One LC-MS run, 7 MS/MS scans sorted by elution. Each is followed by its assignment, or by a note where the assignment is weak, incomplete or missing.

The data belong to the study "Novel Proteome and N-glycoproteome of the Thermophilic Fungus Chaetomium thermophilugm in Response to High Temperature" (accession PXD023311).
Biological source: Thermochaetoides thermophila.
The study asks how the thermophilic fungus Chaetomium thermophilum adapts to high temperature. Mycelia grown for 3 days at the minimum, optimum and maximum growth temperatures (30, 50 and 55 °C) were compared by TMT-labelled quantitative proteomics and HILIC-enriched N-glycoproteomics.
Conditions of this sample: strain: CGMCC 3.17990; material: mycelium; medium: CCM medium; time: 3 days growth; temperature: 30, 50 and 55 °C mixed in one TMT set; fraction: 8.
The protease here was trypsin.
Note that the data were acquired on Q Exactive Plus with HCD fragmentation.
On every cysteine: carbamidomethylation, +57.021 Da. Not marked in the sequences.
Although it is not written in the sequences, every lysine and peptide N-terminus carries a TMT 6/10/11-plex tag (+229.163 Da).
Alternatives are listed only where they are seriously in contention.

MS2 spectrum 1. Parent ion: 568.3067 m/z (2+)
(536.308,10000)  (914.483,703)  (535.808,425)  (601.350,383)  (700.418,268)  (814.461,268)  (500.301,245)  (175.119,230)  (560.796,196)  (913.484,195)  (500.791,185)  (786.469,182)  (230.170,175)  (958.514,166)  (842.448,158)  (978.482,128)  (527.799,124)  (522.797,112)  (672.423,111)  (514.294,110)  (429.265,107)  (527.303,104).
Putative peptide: GAAATVNM[Oxidation]R
Chance of being right: 90%
Precursor mass error: -2.6 ppm
Bonds covered: 6 of 8
Protein: fumarate hydratase (CTHT_0012530, G0S168)
Neutral mass: 1134.599 Da
Ion assignments: 175.119 is y1, 230.170 is intact tag, 429.265 is b3, 500.301 is b4, 536.308 is p-CH4SO++, 601.350 is b5, 672.423 is a6, 700.418 is b6, 786.469 is a7, 814.461 is b7

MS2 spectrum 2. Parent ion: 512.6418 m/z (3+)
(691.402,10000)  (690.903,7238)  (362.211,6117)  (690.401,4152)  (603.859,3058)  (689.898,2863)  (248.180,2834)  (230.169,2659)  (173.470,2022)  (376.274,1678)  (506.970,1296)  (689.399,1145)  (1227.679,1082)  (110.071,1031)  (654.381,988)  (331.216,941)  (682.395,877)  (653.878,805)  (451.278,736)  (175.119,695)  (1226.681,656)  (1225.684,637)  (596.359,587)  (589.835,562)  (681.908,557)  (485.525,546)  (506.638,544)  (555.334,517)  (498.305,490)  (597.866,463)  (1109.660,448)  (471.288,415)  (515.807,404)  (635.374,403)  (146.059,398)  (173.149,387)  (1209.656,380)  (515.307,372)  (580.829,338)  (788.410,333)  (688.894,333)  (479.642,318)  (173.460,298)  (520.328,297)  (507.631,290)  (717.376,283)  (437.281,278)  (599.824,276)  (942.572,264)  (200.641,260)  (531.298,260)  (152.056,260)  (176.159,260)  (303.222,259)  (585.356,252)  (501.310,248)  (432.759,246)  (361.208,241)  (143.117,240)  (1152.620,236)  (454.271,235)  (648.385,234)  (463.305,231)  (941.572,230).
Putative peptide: GKQEQMK
Chance of being right: 80%
Runners-up: none of these (20%)
Neutral mass: 1534.904 Da
Ion assignments: 230.169 is intact tag, 376.274 is y1, 451.278 is b4++, 506.638 is p-H2O+++, 506.970 is p-NH3+++, 515.307 is b5++, 515.807 is b5++ isotope, 580.829 is b6++, 635.374 is y3

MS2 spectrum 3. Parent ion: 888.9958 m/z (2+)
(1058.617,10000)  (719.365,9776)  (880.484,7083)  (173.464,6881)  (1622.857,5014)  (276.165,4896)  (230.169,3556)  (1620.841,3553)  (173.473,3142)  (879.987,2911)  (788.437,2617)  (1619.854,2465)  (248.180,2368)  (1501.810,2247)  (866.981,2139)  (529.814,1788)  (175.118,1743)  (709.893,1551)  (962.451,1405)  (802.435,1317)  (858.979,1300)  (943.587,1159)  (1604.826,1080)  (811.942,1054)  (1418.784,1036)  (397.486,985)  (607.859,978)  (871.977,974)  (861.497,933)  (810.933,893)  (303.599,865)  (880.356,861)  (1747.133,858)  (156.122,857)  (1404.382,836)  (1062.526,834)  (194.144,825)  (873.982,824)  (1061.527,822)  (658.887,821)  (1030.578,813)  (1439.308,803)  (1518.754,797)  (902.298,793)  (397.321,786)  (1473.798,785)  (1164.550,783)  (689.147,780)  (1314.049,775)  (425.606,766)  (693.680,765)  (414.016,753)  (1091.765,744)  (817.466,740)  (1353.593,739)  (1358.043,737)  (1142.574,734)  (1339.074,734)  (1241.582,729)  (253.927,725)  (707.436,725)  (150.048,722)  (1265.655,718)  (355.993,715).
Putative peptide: EKVQDGVTGETR
Chance of being right: 99%
Precursor mass error: -0.7 ppm
Bonds covered: 8 of 11
Protein: Glycogen synthase kinase 3-like protein (CTHT_0061960, G0SE04)
Neutral mass: 1775.977 Da
Ion assignments: 175.118 is y1, 230.169 is intact tag, 276.165 is y2, 607.859 is b7++, 709.893 is y11++, 719.365 is y7, 879.987 is p-H2O++, 880.484 is p-NH3++, 943.587 is b4, 962.451 is y9, 1058.617 is b5, 1061.527 is y10, 1062.526 is y10 isotope, 1418.784 is y11, 1501.810 is b10

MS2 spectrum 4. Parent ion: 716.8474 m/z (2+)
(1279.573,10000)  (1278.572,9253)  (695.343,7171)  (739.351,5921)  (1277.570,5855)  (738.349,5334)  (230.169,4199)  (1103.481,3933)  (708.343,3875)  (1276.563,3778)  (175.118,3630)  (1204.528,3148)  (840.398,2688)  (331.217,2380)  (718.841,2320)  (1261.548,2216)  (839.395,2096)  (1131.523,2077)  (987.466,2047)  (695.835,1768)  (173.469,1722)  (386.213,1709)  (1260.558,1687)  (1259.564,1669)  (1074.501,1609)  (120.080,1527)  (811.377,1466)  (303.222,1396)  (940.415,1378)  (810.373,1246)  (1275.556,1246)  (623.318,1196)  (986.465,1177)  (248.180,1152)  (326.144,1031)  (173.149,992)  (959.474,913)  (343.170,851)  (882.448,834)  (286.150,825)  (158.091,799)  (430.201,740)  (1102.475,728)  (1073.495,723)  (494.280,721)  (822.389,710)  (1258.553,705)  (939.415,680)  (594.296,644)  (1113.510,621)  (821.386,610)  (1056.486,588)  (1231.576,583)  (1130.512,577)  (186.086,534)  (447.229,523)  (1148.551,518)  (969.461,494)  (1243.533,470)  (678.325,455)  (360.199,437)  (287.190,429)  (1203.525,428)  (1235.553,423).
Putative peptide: TYEDTFSGQR
Chance of being right: 99%
Precursor mass error: -2.1 ppm
Bonds covered: 9 of 9
Protein: 60S ribosomal protein L24-like protein (CTHT_0014380, G0S1P9)
Neutral mass: 1431.680 Da
Ion assignments: 120.080 is imm(F), 158.091 is y1-NH3, 175.118 is y1, 230.169 is intact tag, 286.150 is y2-NH3, 303.222 is a1, 331.217 is b1, 343.170 is y3-NH3, 360.199 is y3, 430.201 is y4-NH3, 447.229 is y4, 494.280 is b2, 594.296 is y5, 623.318 is b3, 678.325 is y6-NH3, 695.343 is y6, 738.349 is b4, 810.373 is y7, 821.386 is b5-H2O, 839.395 is b5, 939.415 is y8, 986.465 is b6, 1073.495 is b7, 1102.475 is y9, 1130.512 is b8

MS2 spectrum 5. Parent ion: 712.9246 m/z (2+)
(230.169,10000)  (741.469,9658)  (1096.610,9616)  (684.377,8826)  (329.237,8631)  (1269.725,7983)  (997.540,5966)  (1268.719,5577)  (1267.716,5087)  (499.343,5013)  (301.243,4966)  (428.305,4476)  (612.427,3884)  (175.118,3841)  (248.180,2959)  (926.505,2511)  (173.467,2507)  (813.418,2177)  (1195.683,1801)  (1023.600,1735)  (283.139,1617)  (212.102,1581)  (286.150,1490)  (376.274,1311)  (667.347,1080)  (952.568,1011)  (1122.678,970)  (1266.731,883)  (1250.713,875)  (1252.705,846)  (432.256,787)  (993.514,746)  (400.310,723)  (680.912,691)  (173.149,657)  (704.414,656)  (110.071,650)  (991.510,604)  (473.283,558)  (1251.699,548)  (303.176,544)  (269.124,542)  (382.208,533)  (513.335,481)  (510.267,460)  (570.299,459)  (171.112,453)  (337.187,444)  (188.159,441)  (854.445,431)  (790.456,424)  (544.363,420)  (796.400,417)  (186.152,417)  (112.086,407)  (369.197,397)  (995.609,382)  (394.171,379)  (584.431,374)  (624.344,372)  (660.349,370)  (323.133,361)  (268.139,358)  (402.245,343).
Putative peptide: VVAIEPNAVQR
Chance of being right: 99%
Precursor mass error: -0.2 ppm
Bonds covered: 9 of 10
Protein: AP-1 complex subunit gamma (CTHT_0067850, G0SGW9)
Neutral mass: 1423.835 Da
Ion assignments: 112.086 is imm(R-NH3), 171.112 is VA internal, 175.118 is y1, 212.102 is PN internal, 230.169 is intact tag, 283.139 is PNA internal, 286.150 is y2-NH3, 301.243 is a1, 303.176 is y2, 329.237 is b1, 382.208 is PNAV internal, 400.310 is a2, 402.245 is y3, 428.305 is b2, 473.283 is y4, 499.343 is b3, 510.267 is PNAVQ internal, 570.299 is y5-NH3, 584.431 is a4, 612.427 is b4, 667.347 is y6-NH3, 684.377 is y6, 704.414 is p-NH3++, 741.469 is b5, 796.400 is y7-NH3, 813.418 is y7, 926.505 is y8, 952.568 is b7, 995.609 is a8, 997.540 is y9, 1023.600 is b8, 1096.610 is y10, 1122.678 is b9

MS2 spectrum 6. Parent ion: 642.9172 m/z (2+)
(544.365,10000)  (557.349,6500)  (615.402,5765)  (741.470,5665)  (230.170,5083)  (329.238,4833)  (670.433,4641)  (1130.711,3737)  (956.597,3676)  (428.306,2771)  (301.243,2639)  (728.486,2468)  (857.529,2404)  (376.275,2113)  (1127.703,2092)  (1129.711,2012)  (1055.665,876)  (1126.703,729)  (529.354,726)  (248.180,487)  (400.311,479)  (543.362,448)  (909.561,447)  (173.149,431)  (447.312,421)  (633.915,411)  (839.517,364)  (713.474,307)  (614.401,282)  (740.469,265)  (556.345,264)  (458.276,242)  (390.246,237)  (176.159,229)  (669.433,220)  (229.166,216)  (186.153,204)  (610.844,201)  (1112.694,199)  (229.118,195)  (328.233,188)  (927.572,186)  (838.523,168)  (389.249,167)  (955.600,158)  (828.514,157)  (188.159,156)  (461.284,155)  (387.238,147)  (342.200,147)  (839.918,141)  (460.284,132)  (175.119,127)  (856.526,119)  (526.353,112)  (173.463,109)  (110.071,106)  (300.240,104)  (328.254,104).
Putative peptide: VVEIAPAK
Chance of being right: 99%
Precursor mass error: -1.6 ppm
Bonds covered: 7 of 7
Protein: Pyruvate carboxylase (CTHT_0073000, G0SHQ5)
Neutral mass: 1283.820 Da
Ion assignments: 229.118 is VE internal, 230.170 is intact tag, 301.243 is a1, 329.238 is b1, 342.200 is VEI internal, 376.275 is y1, 400.311 is a2, 428.306 is b2, 447.312 is y2, 526.353 is y3-H2O, 529.354 is a3, 544.365 is y3, 557.349 is b3, 615.402 is y4, 633.915 is p-H2O++, 670.433 is b4, 713.474 is a5, 728.486 is y5, 741.470 is b5, 838.523 is b6, 839.517 is y6-H2O, 857.529 is y6, 909.561 is b7, 956.597 is y7

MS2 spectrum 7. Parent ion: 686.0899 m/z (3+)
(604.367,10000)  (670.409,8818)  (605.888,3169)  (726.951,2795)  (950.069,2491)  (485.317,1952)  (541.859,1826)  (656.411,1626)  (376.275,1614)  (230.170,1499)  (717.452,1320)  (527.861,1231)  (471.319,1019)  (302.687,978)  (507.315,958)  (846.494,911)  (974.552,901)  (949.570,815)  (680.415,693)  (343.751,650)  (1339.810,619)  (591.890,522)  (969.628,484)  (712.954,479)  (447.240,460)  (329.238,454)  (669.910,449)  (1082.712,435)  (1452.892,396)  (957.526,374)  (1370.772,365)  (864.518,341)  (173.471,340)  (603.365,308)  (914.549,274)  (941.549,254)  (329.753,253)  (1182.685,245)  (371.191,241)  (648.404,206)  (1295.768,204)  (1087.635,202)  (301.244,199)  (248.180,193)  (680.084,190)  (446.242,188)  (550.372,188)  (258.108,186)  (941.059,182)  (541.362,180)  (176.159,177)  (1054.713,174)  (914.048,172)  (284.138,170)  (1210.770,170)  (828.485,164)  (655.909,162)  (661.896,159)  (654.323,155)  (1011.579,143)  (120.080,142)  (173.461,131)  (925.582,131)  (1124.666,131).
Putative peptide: VKPWIQEIPMK
Chance of being right: 99%
Precursor mass error: -2.2 ppm
Bonds covered: 9 of 10
Protein: alcohol dehydrogenase (NADP(+)) (CTHT_0000590, G0RYU3)
Neutral mass: 2055.248 Da
Ion assignments: 230.170 is intact tag, 258.108 is QE internal, 284.138 is PW internal, 301.244 is a1, 302.687 is y3++, 329.238 is b1, 343.751 is b2++, 371.191 is IQE internal, 376.275 is y1, 485.317 is b4++, 507.315 is y2, 541.859 is b5++, 604.367 is y3, 605.888 is b6++, 654.323 is PWIQE internal, 661.896 is b7-NH3++, 670.409 is b7++, 680.084 is p-H2O+++, 680.415 is p-NH3+++, 717.452 is y4, 726.951 is b8++, 828.485 is y5-H2O, 846.494 is y5, 864.518 is y10++, 957.526 is y6-NH3, 969.628 is b4, 974.552 is y6, 1054.713 is a5, 1082.712 is b5, 1087.635 is y7, 1210.770 is b6, 1339.810 is b7, 1370.772 is y9, 1452.892 is b8